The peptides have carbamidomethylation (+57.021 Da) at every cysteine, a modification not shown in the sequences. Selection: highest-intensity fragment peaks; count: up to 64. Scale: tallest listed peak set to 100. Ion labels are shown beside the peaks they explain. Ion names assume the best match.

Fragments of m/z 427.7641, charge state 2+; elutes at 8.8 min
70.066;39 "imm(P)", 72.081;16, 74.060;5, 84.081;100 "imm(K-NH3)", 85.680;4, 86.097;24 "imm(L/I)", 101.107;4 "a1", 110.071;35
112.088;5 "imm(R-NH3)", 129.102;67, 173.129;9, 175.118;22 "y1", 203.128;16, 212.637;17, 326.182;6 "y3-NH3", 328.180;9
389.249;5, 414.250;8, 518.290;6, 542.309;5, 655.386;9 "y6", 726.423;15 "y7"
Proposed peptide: KALQAPAR
Conf.: 99%
Other candidates: none close
Monoisotopic mass: 853.5134 Da; Precursor error: +0.3 ppm; Matched intensity: 53%; Cleavages seen: 3 of 7; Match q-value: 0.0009

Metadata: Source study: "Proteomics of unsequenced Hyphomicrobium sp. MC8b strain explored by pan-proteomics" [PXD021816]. The sample material stems from Hyphomicrobium sp. MC8b. Differential label-free shotgun proteomics of the unsequenced dichloromethane-degrading bacterium Hyphomicrobium sp. MC8b grown with dichloromethane or methanol as sole carbon source (five biological replicates each in the study), searched against a pan-proteome database of 13 Hyphomicrobium genomes. The aim was to identify proteins needed for dichloromethane degradation, notably the DcmA dehalogenase. Sample details: strain: MC8b; material: cells; medium: mineral minimal medium; time: exponential phase; genome: PRJEB40967. Peptides were produced with trypsin as the protease. These spectra were measured on Q Exactive HF.